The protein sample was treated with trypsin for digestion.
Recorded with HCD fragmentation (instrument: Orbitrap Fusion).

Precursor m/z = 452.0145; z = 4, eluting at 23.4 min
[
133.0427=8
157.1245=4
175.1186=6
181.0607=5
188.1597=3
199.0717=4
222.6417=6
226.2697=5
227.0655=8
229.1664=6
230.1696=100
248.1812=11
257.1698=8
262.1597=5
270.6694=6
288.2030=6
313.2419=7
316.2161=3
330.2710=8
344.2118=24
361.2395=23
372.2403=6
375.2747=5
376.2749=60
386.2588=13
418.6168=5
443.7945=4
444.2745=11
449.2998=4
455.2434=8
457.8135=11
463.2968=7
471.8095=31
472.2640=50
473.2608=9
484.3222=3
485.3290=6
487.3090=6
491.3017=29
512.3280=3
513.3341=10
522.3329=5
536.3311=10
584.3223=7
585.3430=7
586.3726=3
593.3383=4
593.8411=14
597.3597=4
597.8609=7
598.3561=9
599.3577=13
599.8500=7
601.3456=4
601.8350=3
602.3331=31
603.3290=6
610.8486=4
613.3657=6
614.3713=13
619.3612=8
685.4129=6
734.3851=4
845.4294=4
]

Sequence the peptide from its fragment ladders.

Charge 4+ and m/z 452.0145 put the neutral mass of the precursor at 1804.029 Da.

y series, read from the C-terminus, beginning at water plus a proton (19.018):
y1 376.2749: +357.2571 = K(+229.16)
y2 491.3017: +115.0268 = D
y3 619.3612: +128.0595 = Q
y4 734.3851: +115.0239 = D
From the end of the y ladder to the whole peptide (MH+): 1070.65 = residues left unassigned

b series, read from the N-terminus, beginning at a proton (1.007):
b1 344.2118: +343.2045 = N with the terminal +229.16
b2 472.2640: +128.0522 = Q

b 472.2640 plus y 734.3851 differs from the neutral mass plus two protons by 599.39 = residues left unassigned

Combined: [TMT6plex]-NQ[gap 599.39]DQDK[TMT6plex]. These steps give only the mass of each gap.

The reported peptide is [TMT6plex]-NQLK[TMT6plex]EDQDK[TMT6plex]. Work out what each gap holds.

LK[TMT6plex]E accounts for the 599.39 gap (calc. 599.385).
Its calculated mass is 1804.030 Da, and the precursor gives 1804.029.

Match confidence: 99%
Fragment assignments:
* 230.1696 = whole tag
* 316.2161 = a1
* 344.2118 = b1
* 376.2749 = y1
* 444.2745 = a2
* 455.2434 = b2-NH3
* 463.2968 = b4-NH3++
* 471.8095 = b4++
* 472.2640 = b2
* 487.3090 = internal K[TMT6plex]E
* 491.3017 = y2
* 536.3311 = b5++
* 593.8411 = b6++
* 601.3456 = y3-H2O
* 601.8350 = y6-H2O++
* 602.3331 = y3-NH3
* 610.8486 = y6++
* 619.3612 = y3
* 734.3851 = y4